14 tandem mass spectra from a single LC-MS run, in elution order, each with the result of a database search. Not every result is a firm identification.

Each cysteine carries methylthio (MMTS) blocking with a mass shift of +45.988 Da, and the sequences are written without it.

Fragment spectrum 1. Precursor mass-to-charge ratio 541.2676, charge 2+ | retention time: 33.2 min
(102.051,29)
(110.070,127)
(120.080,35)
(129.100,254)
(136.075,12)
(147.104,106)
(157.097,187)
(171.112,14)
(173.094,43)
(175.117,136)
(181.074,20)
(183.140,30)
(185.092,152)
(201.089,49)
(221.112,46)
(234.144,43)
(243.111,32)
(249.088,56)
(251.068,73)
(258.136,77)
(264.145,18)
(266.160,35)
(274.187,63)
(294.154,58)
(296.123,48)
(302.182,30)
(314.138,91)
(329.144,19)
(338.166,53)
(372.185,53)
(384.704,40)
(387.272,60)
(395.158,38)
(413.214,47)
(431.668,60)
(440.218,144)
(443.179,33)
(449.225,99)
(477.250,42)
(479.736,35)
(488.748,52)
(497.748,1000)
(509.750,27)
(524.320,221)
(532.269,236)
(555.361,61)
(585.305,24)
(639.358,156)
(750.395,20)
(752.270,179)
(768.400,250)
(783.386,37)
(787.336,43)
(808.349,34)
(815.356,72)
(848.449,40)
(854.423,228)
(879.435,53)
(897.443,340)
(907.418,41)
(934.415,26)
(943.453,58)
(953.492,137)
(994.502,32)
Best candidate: SPEEDHIVR
Conf.: 0.99
Other contenders: nothing close
Chemical formula: C45H72N14O17 | Intensity explained: 57% | Bond coverage: 7 of 8 | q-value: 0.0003
Fragment assignments: 110.070 = immonium H, 157.097 = a2, 175.117 = y1, 185.092 = b2, 274.187 = y2, 296.123 = b3-H2O, 314.138 = b3, 384.704 = y6^2, 387.272 = y3, 440.218 = y7-H2O^2, 443.179 = b4, 449.225 = y7^2, 488.748 = y8-H2O^2, 497.748 = y8^2, 532.269 = parent-H2O^2, 639.358 = y5, 750.395 = y6-H2O, 768.400 = y6, 808.349 = b7, 879.435 = y7-H2O, 897.443 = y7, 907.418 = b8, 994.502 = y8
Likely interfering peptide: HKDDYGAFK (2+), giving 266.160 = b2, 585.305 = y5, 787.336 = b7, 815.356 = y7, 943.453 = y8

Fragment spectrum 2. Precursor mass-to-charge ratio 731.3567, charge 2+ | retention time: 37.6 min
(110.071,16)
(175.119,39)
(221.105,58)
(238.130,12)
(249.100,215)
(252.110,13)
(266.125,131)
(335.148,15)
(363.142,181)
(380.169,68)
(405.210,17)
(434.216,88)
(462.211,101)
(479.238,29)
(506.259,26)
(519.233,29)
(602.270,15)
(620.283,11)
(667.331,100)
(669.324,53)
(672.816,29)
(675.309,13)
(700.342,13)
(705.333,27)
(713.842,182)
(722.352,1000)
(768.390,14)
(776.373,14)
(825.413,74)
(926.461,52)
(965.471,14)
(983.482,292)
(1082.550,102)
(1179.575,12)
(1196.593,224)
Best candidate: QHNVGTGVYTTER
Conf.: 0.99
Other contenders: nothing close
Chemical formula: C61H96N20O22 | Intensity explained: 87% | Bond coverage: 11 of 12 | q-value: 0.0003
Fragment assignments: 110.071 = immonium H, 175.119 = y1, 238.130 = a2, 249.100 = b2-NH3, 252.110 = internal HN, 266.125 = b2, 363.142 = b3-NH3, 380.169 = b3, 405.210 = y3, 462.211 = b4-NH3, 479.238 = b4, 506.259 = y4, 519.233 = b5-NH3, 620.283 = b6-NH3, 667.331 = y12^2, 669.324 = y5, 722.352 = parent-H2O^2, 768.390 = y6, 776.373 = b8-NH3, 825.413 = y7, 926.461 = y8, 965.471 = y9-H2O, 983.482 = y9, 1082.550 = y10, 1179.575 = y11-NH3, 1196.593 = y11

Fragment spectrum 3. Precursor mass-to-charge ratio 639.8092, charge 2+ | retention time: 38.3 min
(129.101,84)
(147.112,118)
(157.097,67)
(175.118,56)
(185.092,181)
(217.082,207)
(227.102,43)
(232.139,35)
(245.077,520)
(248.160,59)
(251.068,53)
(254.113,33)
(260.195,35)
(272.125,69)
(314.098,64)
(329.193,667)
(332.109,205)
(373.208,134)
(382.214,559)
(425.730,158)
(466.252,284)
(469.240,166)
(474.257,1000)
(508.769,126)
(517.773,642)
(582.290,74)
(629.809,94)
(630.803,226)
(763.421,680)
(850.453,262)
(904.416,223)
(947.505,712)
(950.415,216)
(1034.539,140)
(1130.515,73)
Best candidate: DESPSPSLHPGR
Conf.: 0.99
Other contenders: nothing close
Chemical formula: C53H83N17O20 | Intensity explained: 89% | Bond coverage: 9 of 11 | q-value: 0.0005
Fragment assignments: 157.097 = internal SP-CO, 175.118 = y1, 185.092 = internal SP, 217.082 = a2, 232.139 = y2, 245.077 = b2, 254.113 = internal SPS-H2O, 272.125 = internal SPS, 314.098 = b3-H2O, 329.193 = y3, 332.109 = b3, 373.208 = y7-H2O^2, 382.214 = y7^2, 425.730 = y8^2, 466.252 = y4, 474.257 = y9^2, 508.769 = y10-H2O^2, 517.773 = y10^2, 582.290 = y11^2, 630.803 = parent-H2O^2, 763.421 = y7, 850.453 = y8, 947.505 = y9, 950.415 = b9, 1034.539 = y10

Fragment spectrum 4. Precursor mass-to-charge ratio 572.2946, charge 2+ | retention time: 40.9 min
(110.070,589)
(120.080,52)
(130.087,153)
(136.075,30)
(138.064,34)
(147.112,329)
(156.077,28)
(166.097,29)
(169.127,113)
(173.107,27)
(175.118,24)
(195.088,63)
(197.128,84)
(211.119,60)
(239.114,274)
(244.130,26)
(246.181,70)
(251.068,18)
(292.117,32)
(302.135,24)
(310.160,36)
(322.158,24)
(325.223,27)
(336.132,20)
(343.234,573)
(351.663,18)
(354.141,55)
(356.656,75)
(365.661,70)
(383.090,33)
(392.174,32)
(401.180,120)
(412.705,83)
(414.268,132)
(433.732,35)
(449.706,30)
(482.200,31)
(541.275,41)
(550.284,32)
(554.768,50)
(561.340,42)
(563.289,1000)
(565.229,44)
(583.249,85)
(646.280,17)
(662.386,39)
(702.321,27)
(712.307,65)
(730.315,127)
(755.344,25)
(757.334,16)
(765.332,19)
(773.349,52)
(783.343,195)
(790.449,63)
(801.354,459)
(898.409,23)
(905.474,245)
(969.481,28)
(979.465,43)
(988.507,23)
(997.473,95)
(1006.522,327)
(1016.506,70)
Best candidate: HTDQTFAPVK
Conf.: 0.99
Other contenders: nothing close
Chemical formula: C51H78N14O16 | Intensity explained: 84% | Bond coverage: 9 of 9 | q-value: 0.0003
Fragment assignments: 110.070 = immonium H, 120.080 = immonium F, 130.087 = y1-NH3, 147.112 = y1, 197.128 = internal PV, 211.119 = a2, 239.114 = b2, 246.181 = y2, 325.223 = y3-H2O, 336.132 = b3-H2O, 343.234 = y3, 354.141 = b3, 356.656 = b6-H2O^2, 365.661 = b6^2, 392.174 = b7-H2O^2, 401.180 = b7^2, 414.268 = y4, 449.706 = b8^2, 482.200 = b4, 561.340 = y5, 563.289 = parent-H2O^2, 583.249 = b5, 662.386 = y6, 702.321 = a6, 712.307 = b6-H2O, 730.315 = b6, 783.343 = b7-H2O, 790.449 = y7, 801.354 = b7, 898.409 = b8, 905.474 = y8, 969.481 = a9, 979.465 = b9-H2O, 988.507 = y9-H2O, 997.473 = b9, 1006.522 = y9

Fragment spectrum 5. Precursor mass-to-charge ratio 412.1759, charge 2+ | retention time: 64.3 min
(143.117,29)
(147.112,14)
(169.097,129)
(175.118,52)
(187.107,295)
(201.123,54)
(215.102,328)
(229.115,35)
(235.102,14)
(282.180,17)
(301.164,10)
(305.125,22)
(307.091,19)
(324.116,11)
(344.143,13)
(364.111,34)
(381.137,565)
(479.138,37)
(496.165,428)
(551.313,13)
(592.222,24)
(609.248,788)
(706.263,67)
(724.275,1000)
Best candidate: VDLDGCR
Conf.: 0.75
Other contenders: nothing close
Fragment assignments: 175.118 = y1, 187.107 = a2, 215.102 = b2, 305.125 = y5^2, 307.091 = y2-NH3, 324.116 = y2, 344.143 = internal DLD, 364.111 = y3-NH3, 381.137 = y3, 479.138 = y4-NH3, 496.165 = y4, 592.222 = y5-NH3, 609.248 = y5, 706.263 = y6-H2O, 724.275 = y6

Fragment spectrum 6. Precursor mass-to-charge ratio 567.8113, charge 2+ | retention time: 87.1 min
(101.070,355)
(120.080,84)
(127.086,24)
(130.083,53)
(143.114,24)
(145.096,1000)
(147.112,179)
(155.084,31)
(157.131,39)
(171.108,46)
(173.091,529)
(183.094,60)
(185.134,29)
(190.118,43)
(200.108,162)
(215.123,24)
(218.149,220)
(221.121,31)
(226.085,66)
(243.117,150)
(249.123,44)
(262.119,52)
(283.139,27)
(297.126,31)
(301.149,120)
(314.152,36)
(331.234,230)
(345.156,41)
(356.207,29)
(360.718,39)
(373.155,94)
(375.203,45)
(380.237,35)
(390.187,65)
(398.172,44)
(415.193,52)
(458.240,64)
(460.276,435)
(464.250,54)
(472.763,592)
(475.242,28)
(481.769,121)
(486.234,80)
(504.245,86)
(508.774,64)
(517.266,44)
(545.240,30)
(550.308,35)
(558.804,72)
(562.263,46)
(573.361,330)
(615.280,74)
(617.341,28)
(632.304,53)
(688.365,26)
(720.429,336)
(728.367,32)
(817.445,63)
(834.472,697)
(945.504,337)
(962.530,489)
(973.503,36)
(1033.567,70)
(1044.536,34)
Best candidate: TAQNFIELAK
Conf.: 0.99
Other contenders: nothing close
Chemical formula: C51H83N13O16 | Intensity explained: 79% | Bond coverage: 9 of 9 | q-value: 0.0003
Fragment assignments: 101.070 = immonium Q, 120.080 = immonium F, 145.096 = a2, 147.112 = y1, 155.084 = b2-H2O, 173.091 = b2, 218.149 = y2, 262.119 = internal NF, 283.139 = b3-H2O, 301.149 = b3, 331.234 = y3, 360.718 = y6^2, 375.203 = internal NFI, 415.193 = b4, 460.276 = y4, 472.763 = y8-H2O^2, 481.769 = y8^2, 504.245 = internal NFIE, 508.774 = y9-NH3^2, 545.240 = b5-NH3, 558.804 = parent-H2O^2, 562.263 = b5, 573.361 = y5, 720.429 = y6, 817.445 = y7-NH3, 834.472 = y7, 945.504 = y8-NH3, 962.530 = y8, 1033.567 = y9

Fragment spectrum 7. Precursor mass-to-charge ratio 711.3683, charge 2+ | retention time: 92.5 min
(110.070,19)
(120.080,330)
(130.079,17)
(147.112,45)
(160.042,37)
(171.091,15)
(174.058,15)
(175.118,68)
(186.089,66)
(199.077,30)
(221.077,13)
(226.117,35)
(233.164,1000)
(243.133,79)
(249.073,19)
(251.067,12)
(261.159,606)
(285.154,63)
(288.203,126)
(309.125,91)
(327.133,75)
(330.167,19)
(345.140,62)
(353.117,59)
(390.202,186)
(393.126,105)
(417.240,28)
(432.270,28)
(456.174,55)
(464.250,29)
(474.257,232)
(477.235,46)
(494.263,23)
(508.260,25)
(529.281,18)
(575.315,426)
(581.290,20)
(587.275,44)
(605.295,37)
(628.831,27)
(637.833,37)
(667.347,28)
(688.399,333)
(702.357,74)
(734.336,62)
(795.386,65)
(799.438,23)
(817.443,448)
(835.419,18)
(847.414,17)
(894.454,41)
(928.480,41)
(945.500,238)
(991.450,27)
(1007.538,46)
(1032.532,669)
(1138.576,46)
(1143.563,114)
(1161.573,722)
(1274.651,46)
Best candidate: FLESQEITGELR
Conf.: 0.99
Other contenders: nothing close
Chemical formula: C62H100N16O22 | Intensity explained: 82% | Bond coverage: 9 of 11 | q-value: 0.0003
Fragment assignments: 120.080 = immonium F, 175.118 = y1, 233.164 = a2, 243.133 = internal LE, 261.159 = b2, 288.203 = y2, 327.133 = internal ESQ-H2O, 330.167 = internal LES, 345.140 = internal ESQ, 390.202 = b3, 464.250 = y8-H2O^2, 477.235 = b4, 508.260 = y9-NH3^2, 575.315 = y5, 581.290 = y10^2, 605.295 = b5, 628.831 = y11-H2O^2, 637.833 = y11^2, 688.399 = y6, 702.357 = parent-H2O^2, 734.336 = b6, 799.438 = y7-H2O, 817.443 = y7, 847.414 = b7, 928.480 = y8-NH3, 945.500 = y8, 1032.532 = y9, 1143.563 = y10-H2O, 1161.573 = y10, 1274.651 = y11

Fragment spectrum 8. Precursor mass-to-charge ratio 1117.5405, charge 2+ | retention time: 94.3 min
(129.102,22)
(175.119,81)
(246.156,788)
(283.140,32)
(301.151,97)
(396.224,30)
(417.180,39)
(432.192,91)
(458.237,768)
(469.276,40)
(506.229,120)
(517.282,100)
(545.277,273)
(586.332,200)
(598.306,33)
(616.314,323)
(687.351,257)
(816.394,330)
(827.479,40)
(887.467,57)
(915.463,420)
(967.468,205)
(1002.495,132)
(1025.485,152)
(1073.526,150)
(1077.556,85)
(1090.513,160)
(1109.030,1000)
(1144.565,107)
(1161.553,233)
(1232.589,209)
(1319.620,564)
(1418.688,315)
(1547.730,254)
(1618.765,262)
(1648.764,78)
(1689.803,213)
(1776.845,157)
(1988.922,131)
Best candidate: KGDMLAAEVSAANCQLKPDAR
Conf.: 0.99
Other contenders: nothing close
Chemical formula: C91H156N28O31S3 | Intensity explained: 95% | Bond coverage: 15 of 20 | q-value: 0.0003
Fragment assignments: 175.119 = y1, 246.156 = y2, 283.140 = b3-H2O, 301.151 = b3, 417.180 = internal GDML, 432.192 = b4, 458.237 = y4, 517.282 = a5, 545.277 = b5, 586.332 = y5, 598.306 = b6-H2O, 616.314 = b6, 687.351 = b7, 816.394 = b8, 827.479 = y7, 887.467 = a9, 915.463 = b9, 967.468 = y18^2, 1002.495 = b10, 1073.526 = b11, 1090.513 = y9, 1109.030 = parent-NH3^2, 1144.565 = b12, 1161.553 = y10, 1232.589 = y11, 1319.620 = y12, 1418.688 = y13, 1547.730 = y14, 1618.765 = y15, 1648.764 = b16, 1689.803 = y16, 1776.845 = b17, 1988.922 = b19

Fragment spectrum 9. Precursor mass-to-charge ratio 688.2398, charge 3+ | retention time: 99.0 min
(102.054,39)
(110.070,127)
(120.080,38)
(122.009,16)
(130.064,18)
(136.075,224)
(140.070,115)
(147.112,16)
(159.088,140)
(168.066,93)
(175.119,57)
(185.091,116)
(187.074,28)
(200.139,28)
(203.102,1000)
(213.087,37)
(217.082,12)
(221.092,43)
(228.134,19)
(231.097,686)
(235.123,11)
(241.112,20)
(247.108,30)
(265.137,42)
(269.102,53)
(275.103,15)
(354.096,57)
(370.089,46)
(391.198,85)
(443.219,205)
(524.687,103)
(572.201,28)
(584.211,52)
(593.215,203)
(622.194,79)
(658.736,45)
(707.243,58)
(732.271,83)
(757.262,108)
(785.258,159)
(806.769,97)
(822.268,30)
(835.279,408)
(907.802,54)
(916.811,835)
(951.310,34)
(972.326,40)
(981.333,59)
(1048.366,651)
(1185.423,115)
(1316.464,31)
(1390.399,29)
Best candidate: TEYGCFMHPEDCDHMR
Conf.: 0.99
Other contenders: nothing close
Chemical formula: C83H119N23O27S6 | Intensity explained: 81% | Bond coverage: 13 of 15 | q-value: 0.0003
Fragment assignments: 102.054 = immonium E, 110.070 = immonium H, 120.080 = immonium F, 136.075 = immonium Y, 175.119 = y1, 203.102 = a2, 213.087 = b2-H2O, 221.092 = internal YG, 231.097 = b2, 354.096 = internal GCF, 370.089 = internal YGC, 443.219 = y3, 524.687 = y8^2, 584.211 = y9-H2O^2, 593.215 = y9^2, 658.736 = y10^2, 707.243 = y5, 732.271 = y11^2, 806.769 = y12^2, 822.268 = y6, 835.279 = y13^2, 907.802 = y14-H2O^2, 916.811 = y14^2, 951.310 = y7, 972.326 = y15-H2O^2, 981.333 = y15^2, 1048.366 = y8, 1185.423 = y9, 1316.464 = y10

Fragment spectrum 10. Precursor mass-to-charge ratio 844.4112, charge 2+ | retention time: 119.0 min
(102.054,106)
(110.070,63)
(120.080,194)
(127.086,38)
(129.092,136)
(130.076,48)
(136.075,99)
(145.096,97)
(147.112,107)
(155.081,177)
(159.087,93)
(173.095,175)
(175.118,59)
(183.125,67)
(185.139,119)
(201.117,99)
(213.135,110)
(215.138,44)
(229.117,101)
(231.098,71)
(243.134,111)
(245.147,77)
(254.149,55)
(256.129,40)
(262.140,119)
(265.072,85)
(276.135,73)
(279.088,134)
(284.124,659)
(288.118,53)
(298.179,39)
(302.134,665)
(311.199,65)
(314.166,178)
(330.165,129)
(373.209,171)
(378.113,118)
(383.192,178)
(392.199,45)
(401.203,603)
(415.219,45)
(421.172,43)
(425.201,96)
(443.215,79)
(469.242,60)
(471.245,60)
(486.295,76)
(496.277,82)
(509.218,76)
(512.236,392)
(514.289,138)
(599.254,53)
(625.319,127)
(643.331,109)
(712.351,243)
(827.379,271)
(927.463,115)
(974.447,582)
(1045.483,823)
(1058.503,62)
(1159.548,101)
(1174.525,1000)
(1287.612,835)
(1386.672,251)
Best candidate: ATEVLEAFDSISYDK
Conf.: 0.90
Other contenders: nothing close
Chemical formula: C75H114N16O28 | Intensity explained: 77% | Bond coverage: 12 of 14 | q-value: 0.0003
Fragment assignments: 102.054 = immonium E, 120.080 = immonium F, 136.075 = immonium Y, 145.096 = a2, 147.112 = y1, 155.081 = b2-H2O, 215.138 = internal LE-CO, 229.117 = internal EV, 231.098 = internal TE, 243.134 = internal LE, 262.140 = y2, 284.124 = b3-H2O, 302.134 = b3, 330.165 = internal TEV, 373.209 = a4, 383.192 = b4-H2O, 401.203 = b4, 421.172 = internal AFDS, 425.201 = y3, 471.245 = internal EVLE, 486.295 = a5, 496.277 = b5-H2O, 512.236 = y4, 514.289 = b5, 625.319 = y5, 643.331 = b6, 712.351 = y6, 827.379 = y7, 974.447 = y8, 1045.483 = y9, 1174.525 = y10, 1287.612 = y11, 1386.672 = y12

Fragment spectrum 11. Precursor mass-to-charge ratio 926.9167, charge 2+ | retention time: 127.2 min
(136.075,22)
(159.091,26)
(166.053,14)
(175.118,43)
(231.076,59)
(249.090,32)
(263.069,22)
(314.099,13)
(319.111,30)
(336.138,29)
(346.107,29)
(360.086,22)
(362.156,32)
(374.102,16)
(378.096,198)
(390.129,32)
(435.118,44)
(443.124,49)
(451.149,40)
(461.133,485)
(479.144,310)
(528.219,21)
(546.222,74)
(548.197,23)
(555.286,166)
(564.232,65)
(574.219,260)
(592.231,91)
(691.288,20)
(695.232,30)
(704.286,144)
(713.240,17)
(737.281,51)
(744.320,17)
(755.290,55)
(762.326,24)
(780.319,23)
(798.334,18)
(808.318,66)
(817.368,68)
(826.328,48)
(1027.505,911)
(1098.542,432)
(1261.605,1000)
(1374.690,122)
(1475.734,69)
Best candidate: DDM(+15.99)TIYAPILCPAPDR
Conf.: 0.99
Other contenders: nothing close
Chemical formula: C79H125N19O26S3 | Intensity explained: 89% | Bond coverage: 9 of 15 | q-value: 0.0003
Fragment assignments: 136.075 = immonium Y, 175.118 = y1, 249.090 = internal M(+15.99)T, 263.069 = internal DM(+15.99), 314.099 = b3-CH4SO, 360.086 = b3-H2O, 378.096 = b3, 451.149 = a4, 461.133 = b4-H2O, 479.144 = b4, 555.286 = y5, 564.232 = a5, 574.219 = b5-H2O, 592.231 = b5, 691.288 = b6-CH4SO, 704.286 = y6, 737.281 = b6-H2O, 755.290 = b6, 762.326 = b7-CH4SO, 798.334 = a7, 808.318 = b7-H2O, 817.368 = y7, 826.328 = b7, 1027.505 = y9, 1098.542 = y10, 1261.605 = y11, 1374.690 = y12, 1475.734 = y13

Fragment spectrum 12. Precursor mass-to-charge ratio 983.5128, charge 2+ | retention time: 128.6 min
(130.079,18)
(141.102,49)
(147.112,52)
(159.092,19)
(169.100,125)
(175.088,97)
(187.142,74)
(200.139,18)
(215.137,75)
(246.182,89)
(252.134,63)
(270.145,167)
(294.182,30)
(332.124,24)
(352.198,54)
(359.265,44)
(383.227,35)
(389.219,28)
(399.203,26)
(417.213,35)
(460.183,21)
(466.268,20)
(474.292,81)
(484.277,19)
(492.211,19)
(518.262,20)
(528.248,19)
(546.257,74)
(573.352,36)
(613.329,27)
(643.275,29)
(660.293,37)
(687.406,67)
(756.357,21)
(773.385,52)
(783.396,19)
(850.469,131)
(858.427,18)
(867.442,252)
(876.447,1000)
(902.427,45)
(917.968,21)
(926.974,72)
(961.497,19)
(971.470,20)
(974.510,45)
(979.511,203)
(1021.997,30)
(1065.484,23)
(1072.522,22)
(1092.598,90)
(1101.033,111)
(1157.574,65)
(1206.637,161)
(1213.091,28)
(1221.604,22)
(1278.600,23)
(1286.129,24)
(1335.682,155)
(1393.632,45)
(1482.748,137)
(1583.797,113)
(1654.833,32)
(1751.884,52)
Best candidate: LTPATFENLEYNVDIVK
Conf.: 0.99
Other contenders: nothing close
Chemical formula: C90H140N20O29 | Intensity explained: 75% | Bond coverage: 15 of 16 | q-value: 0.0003
Fragment assignments: 147.112 = y1, 187.142 = a2, 215.137 = b2, 246.182 = y2, 252.134 = internal TPA-H2O, 270.145 = internal TPA, 294.182 = b3-H2O, 359.265 = y3, 383.227 = b4, 417.213 = internal PATF, 466.268 = b5-H2O, 474.292 = y4, 484.277 = b5, 492.211 = internal TFEN, 546.257 = internal PATFE, 613.329 = b6-H2O, 687.406 = y6, 783.396 = y13-H2O^2, 850.469 = y7, 867.442 = y15-H2O^2, 876.447 = y15^2, 917.968 = y16-H2O^2, 926.974 = y16^2, 961.497 = y8-H2O, 974.510 = parent-H2O^2, 979.511 = y8, 1092.598 = y9, 1206.637 = y10, 1335.682 = y11, 1482.748 = y12, 1583.797 = y13, 1654.833 = y14, 1751.884 = y15

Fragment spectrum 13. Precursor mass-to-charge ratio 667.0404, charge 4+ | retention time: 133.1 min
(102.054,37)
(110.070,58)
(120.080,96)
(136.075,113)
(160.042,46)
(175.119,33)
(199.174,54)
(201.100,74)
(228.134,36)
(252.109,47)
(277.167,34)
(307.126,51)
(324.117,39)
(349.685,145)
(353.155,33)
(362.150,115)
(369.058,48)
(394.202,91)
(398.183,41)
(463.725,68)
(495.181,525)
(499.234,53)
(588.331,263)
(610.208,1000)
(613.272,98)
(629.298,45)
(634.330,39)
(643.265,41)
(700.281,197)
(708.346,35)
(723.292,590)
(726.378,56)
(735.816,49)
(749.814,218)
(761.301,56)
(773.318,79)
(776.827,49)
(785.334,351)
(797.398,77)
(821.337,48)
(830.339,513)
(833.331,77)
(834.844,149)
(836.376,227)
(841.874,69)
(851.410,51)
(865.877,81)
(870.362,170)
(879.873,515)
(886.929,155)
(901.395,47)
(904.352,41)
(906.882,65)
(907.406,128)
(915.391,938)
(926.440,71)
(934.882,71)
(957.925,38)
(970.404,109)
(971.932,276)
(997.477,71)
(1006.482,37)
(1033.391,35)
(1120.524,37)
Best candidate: YPHNTIAEAFCDHNVAIIDGNCR
Conf.: 0.99
Other contenders: nothing close
Chemical formula: C112H169N33O35S4 | Intensity explained: 73% | Bond coverage: 17 of 22 | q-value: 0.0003
Fragment assignments: 102.054 = immonium E, 110.070 = immonium H, 120.080 = immonium F, 136.075 = immonium Y, 175.119 = y1, 252.109 = internal HN, 324.117 = y2, 353.155 = internal HNT, 362.150 = y6^2, 398.183 = b3, 463.725 = b8^2, 495.181 = y4, 610.208 = y5, 613.272 = b5, 629.298 = y11^2, 634.330 = internal PHNTIA, 708.346 = b6-H2O, 723.292 = y6, 761.301 = y13^2, 773.318 = b13^2, 797.398 = b7, 821.337 = b14-H2O^2, 830.339 = b14^2, 834.844 = y14^2, 836.376 = y7, 870.362 = y15^2, 879.873 = b15^2, 906.882 = b16-NH3^2, 907.406 = y8, 915.391 = b16^2, 926.440 = b8, 934.882 = y16^2, 970.404 = y17^2, 971.932 = b17^2, 997.477 = b9, 1006.482 = y9, 1120.524 = y10

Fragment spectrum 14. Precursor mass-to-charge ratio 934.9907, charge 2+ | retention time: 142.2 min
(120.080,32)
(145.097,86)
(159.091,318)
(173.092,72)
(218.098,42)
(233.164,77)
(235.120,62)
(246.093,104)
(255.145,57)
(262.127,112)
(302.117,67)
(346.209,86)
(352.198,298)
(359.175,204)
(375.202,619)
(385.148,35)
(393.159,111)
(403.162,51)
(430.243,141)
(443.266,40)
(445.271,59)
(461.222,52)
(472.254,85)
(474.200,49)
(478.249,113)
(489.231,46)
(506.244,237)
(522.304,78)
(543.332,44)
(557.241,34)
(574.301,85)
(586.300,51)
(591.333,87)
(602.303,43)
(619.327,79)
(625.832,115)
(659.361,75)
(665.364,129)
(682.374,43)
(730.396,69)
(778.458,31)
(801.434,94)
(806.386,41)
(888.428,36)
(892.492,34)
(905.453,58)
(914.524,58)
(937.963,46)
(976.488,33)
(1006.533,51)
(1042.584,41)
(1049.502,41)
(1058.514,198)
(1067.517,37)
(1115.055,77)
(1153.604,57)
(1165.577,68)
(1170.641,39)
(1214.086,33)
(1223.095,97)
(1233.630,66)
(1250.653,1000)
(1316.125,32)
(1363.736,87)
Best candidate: LFNMLPFNNIGYVAQK
Conf.: 0.99
Other contenders: nothing close
Chemical formula: C88H133N21O22S | Intensity explained: 55% | Bond coverage: 9 of 15 | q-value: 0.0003
Fragment assignments: 120.080 = immonium F, 218.098 = internal NM-CO, 233.164 = a2, 246.093 = internal NM, 346.209 = y3, 359.175 = internal NML, 375.202 = b3, 393.159 = internal FNM, 445.271 = y4, 472.254 = internal LPFN, 478.249 = a4, 506.244 = b4, 586.300 = internal PFNNI, 591.333 = a5, 602.303 = b5-NH3, 619.327 = b5, 625.832 = y11^2, 665.364 = y6, 682.374 = y12^2, 892.492 = y8, 1006.533 = y9, 1153.604 = y10, 1233.630 = y11-NH3, 1250.653 = y11, 1363.736 = y12

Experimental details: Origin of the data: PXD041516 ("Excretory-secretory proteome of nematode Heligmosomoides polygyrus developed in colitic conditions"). Source species: Heligmosomoides polygyrus bakeri. L4 larvae collected 6 days post infection, cultured in vitro by sex; excretory-secretory proteins trypsin digested; LC-MS/MS on LTQ Orbitrap Elite (HCD); Mascot search against NCBInr Nematoda. Sample conditions: material: excretory-secretory products; time: L4 stage (6 days post infection). Cleavage enzyme: trypsin. Mass spectrometer: LTQ Orbitrap Elite.